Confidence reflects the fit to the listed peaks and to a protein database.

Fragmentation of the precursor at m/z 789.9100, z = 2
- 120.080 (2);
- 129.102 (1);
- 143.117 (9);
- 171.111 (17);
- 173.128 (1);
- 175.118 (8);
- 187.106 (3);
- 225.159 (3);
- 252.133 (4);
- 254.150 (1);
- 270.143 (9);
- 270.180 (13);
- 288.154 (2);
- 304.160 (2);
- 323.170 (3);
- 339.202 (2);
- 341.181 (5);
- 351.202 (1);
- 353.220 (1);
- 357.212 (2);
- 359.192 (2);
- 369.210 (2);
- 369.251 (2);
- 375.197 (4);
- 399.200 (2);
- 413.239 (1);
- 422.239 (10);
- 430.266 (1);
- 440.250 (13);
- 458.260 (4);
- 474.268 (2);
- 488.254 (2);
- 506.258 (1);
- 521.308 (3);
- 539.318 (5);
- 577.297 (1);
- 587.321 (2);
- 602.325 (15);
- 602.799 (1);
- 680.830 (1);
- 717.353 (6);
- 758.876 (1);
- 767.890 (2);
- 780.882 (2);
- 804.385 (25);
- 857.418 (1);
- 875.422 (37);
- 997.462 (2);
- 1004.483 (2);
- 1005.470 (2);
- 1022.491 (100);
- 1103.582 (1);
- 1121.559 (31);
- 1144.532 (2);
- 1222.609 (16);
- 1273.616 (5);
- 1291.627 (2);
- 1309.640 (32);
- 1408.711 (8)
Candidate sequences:
#1 AVVSTVFASDQVAER: firm
Mods: none
Elemental formula: C68H111N19O24
Monoisotopic mass: 1577.8049 Da
Precursor error: +0.3 ppm
Share of listed intensity explained: 85%
Bond coverage: 13 of 14
From protein: Uncharacterized protein (TGME49_235380, S8EZW4)
Species: Toxoplasma gondii
Precursor neutral mass: 1577.805 Da
Peak labels: 120.080 -> imm F; 143.117 -> a2; 171.111 -> b2; 175.118 -> y1; 187.106 -> internal-VS; 270.143 -> internal-VST-H2O; 270.180 -> b3; 288.154 -> internal-VST; 304.160 -> y2; 339.202 -> b4-H2O; 357.212 -> b4; 375.197 -> y3; 430.266 -> a5; 440.250 -> b5-H2O; 458.260 -> b5; 474.268 -> y4; 539.318 -> b6-H2O; 602.325 -> y5; 602.799 -> y11-H2O++; 717.353 -> y6; 804.385 -> y7; 857.418 -> y8-H2O; 875.422 -> y8; 1004.483 -> y9-H2O; 1005.470 -> y9-NH3; 1022.491 -> y9; 1121.559 -> y10; 1222.609 -> y11; 1291.627 -> y12-H2O; 1309.640 -> y12; 1408.711 -> y13

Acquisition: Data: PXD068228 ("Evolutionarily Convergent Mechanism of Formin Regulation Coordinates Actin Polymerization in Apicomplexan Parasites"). Sample origin: Toxoplasma gondii ME49. Sample conditions: strain: ME49; extract: in-gel tryptic digest. Digestion protease: trypsin. The mass spectrometer was Orbitrap Eclipse.